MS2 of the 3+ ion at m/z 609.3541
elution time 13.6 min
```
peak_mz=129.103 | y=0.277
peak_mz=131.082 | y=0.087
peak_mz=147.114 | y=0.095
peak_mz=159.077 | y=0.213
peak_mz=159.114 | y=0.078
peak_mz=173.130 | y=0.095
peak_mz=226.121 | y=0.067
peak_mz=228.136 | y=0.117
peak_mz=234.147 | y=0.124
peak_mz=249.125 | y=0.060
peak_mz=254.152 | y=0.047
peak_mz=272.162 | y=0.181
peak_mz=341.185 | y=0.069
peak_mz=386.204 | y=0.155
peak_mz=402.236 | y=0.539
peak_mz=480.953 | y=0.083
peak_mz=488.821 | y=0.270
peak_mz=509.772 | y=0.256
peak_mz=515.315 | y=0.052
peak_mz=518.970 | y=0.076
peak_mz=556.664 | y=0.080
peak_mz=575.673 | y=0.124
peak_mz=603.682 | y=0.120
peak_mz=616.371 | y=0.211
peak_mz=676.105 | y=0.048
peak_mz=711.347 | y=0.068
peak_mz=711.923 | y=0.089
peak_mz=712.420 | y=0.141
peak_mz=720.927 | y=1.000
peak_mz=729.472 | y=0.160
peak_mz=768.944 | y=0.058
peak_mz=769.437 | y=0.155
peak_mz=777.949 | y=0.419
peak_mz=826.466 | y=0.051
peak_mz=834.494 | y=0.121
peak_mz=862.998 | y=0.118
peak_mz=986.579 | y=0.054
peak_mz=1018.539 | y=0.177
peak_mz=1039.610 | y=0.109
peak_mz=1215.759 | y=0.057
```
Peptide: TGLNPQTKEKITIPASK
Reliability: 99%
Elemental formula: C80H140N22O26; Error: +5.2 ppm; Intensity explained: 75%; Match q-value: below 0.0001; Protein: Bacterial DNA-binding protein (DEACI_0534, A0A8S0X396); Measured neutral mass: 1825.040 Da; Residues the ladder does not order: P5-K8, E9-I11, P14-A15
Fragment assignments:
y1-H2O+ 129.103
a2+ 131.082
y1+ 147.114
b2+ 159.077
internal PQ 226.121
internal LN 228.136
y2+ 234.147
b3-H2O+ 254.152
b3+ 272.162
b4+ 386.204
y4+ 402.236
y5+ 515.315
y14+++ 518.970
y15+++ 556.664
y16+++ 575.673
p-NH3+++ 603.682
y6+ 616.371
y13-H2O++ 711.923
y7-NH3+ 712.420
y13++ 720.927
y14-H2O++ 768.944
y14-NH3++ 769.437
y14++ 777.949
y15++ 834.494
y16++ 862.998
y9+ 986.579

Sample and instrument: The sample derives from Acididesulfobacillus acetoxydans. The sample: strain: DSM 29876; material: cells; medium: anoxic basal medium with glycerol and yeast extract; time: mid-exponential phase; treatment: sulfate as electron acceptor (20 mM sulfate). Cleaved with trypsin. Spectra from Orbitrap Exploris 480, fragmentation method HCD.